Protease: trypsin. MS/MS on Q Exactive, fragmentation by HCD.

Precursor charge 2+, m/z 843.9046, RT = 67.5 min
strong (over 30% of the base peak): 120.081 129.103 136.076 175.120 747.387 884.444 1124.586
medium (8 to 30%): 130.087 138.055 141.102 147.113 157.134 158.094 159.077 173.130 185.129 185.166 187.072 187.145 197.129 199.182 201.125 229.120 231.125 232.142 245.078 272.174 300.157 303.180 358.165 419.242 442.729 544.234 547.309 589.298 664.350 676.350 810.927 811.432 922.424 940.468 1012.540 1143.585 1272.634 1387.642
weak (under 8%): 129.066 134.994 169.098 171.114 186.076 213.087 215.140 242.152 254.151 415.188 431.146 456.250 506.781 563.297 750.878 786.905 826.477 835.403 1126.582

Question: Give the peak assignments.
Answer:
y1+ +R	175.120
y2+ +G	232.142
y3+ +A	303.180
y5+ +ML	547.309
y6+ +E	676.350
y7+ +A	747.387
y8+ +H	884.444
y8++	442.729
y9+ +K	1012.540
y9++	506.781
y10+ +M	1143.585
y11+ +E	1272.634
y12+ +D	1387.642
y13++ +I	750.878
b2+ +DA	187.072
b3+ +I	300.157
b4+ +D	415.188
b5+ +E	544.234
y1-NH3+	158.094
y10-H2O++	563.297
b8-H2O+	922.424
a2+	159.077
prec-NH3++	835.403
internal AG	129.066
internal AI-CO	157.134
internal AI	185.129
internal ID-CO	201.125
internal ID	229.120
internal LAG	242.152
internal DE	245.078
internal IDE	358.165

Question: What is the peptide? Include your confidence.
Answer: DAIDEMKHAEMLAGR
Probability correct: 0.99

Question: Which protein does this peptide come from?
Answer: Bacterioferritin (bfr, Q1Q315, Kuenenia stuttgartiensis), residues 48 to 62.

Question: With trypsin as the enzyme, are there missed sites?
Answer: After K7; 1 in total.